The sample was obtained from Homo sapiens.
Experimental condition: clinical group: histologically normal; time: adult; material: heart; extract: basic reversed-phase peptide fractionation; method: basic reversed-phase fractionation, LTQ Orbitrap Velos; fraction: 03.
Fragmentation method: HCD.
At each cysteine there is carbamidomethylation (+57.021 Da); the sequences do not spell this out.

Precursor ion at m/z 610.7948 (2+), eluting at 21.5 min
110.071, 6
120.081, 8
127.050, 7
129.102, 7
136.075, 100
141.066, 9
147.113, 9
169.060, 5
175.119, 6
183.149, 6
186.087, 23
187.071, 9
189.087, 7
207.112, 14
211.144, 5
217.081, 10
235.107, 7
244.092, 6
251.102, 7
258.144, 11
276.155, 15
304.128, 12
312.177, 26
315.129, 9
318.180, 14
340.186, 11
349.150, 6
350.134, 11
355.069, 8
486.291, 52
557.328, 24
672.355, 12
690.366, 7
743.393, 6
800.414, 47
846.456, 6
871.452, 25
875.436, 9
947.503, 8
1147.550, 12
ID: AN(deam)YAGADAPIEK (confidence 95%)
Modifications: deamidation on N2 | Chemical formula: C53H81N13O20 | Monoisotopic mass: 1219.5721 Da | Protein: Myosin-7 (MYH7, P12883) | Residues: 622-633 | Stretches of unproven order: A1-N2, P9-I10
Labelled peaks:
* 129.10 = y1-H2O
* 136.08 = imm(Y)
* 147.11 = y1
* 169.06 = b2-H2O
* 183.15 = PI-CO internal
* 187.07 = b2
* 207.11 = YA-CO internal
* 211.14 = PI internal
* 235.11 = YA internal
* 244.09 = GAD internal
* 258.14 = y2-H2O
* 276.16 = y2
* 315.13 = AGAD internal
* 340.19 = PIE internal
* 350.13 = b3
* 486.29 = y4
* 557.33 = y5
* 672.36 = y6
* 743.39 = y7
* 800.41 = y8
* 871.45 = y9